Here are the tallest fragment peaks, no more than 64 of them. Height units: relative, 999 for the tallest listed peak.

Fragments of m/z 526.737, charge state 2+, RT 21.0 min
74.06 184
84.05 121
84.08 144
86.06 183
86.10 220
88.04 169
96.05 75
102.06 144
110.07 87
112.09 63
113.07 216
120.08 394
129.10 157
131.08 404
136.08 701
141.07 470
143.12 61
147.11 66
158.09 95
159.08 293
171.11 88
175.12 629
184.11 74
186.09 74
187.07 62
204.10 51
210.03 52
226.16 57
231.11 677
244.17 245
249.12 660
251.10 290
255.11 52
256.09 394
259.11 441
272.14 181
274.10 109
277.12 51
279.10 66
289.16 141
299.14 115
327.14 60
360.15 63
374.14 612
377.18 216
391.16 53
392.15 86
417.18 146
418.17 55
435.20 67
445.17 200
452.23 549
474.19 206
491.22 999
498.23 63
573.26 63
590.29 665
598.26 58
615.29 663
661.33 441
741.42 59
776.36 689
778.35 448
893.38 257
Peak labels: 175.12 (y1); 377.18 (y3); 491.22 (y4); 590.29 (y5); 661.33 (y6); 776.36 (y7); 277.12 (b2); 392.15 (b3); 158.09 (y1-NH3); 272.14 (y2-H2O); 360.15 (y3-NH3); 474.19 (y4-NH3); 573.26 (y5-NH3); 259.11 (b2-H2O); 374.14 (b3-H2O); 445.17 (b4-H2O); 102.06 (a1); 249.12 (a2); 143.12 (int AV-CO); 159.08 (int DA-CO); 171.11 (int AV); 187.07 (int DA); 84.05 (E-H2O immonium); 88.04 (D immonium); 112.09 (R-NH3 immonium); 120.08 (F immonium)
Best candidate: EFDAVNSDR, 0.99
Modifications: none | Calculated monoisotopic mass: 1051.4571 Da | Share of listed intensity explained: 50% | Bonds covered: 6 of 8 | Protein's organism: Gibberella zeae | Order taken from the database: E1-F2, S7-D8

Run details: The sample was prepared from Fusarium graminearum. Sample conditions: extract: stress granule-enriched fraction. Peptides were produced with trypsin as the protease. Which instrument? Q Exactive.